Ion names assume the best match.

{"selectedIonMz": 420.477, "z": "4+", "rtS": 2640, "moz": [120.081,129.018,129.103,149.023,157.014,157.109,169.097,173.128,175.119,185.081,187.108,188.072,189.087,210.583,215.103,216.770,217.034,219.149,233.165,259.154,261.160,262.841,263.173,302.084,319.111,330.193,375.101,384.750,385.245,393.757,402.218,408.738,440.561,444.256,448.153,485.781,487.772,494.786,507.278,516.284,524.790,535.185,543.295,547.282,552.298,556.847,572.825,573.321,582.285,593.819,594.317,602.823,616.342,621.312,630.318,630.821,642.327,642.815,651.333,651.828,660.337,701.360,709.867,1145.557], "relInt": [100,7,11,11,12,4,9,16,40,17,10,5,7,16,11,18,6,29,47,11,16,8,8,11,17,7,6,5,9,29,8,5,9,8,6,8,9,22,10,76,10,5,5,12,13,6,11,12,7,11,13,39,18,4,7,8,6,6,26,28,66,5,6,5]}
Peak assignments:
| m/z | ion |
|---|---|
| 175.119 | y1 |
| 393.757 | y6²⁺ |
| 262.841 | y6³⁺ |
| 494.786 | y8²⁺ |
| 330.193 | y8³⁺ |
| 552.298 | y9²⁺ |
| 602.823 | y10²⁺ |
| 402.218 | y10³⁺ |
| 660.337 | y11²⁺ |
| 440.561 | y11³⁺ |
| 709.867 | y12²⁺ |
| 261.160 | b2 |
| 157.109 | y1-H2O |
| 384.750 | y6-H2O²⁺ |
| 385.245 | y6-NH3²⁺ |
| 485.781 | y8-H2O²⁺ |
| 543.295 | y9-H2O²⁺ |
| 593.819 | y10-H2O²⁺ |
| 651.333 | y11-H2O²⁺ |
| 651.828 | y11-NH3²⁺ |
| 701.360 | y12-NH3²⁺ |
| 233.165 | a2 |
| 187.108 | int. VD-CO |
| 215.103 | int. VD |
| 120.081 | immonium F |
| 263.173 | y6³⁺ isotope |
| 594.317 | y10-H2O²⁺ isotope |
ID: LFVDTDSDVRLSRR
ID confidence: near certain, 99%
PTMs: none
Calculated mass: 1677.8798 Da
Cleavages seen: 7 of 13
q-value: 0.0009
Order not fixed by the main ion series: L1-F2, S7-D8, V9-R13

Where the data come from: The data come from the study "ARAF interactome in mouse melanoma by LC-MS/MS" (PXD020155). Organism(s): Mus musculus. Experimental condition: strain: NRAS-mutated mouse melanoma cells; material: cultured melanoma cells; medium: HAM F-12 with 10% fetal bovine serum; extract: anti-ARAF immunoprecipitation, on-bead tryptic digest. Proteolysis was carried out with trypsin. Spectra were recorded on Q Exactive HF-X using HCD fragmentation.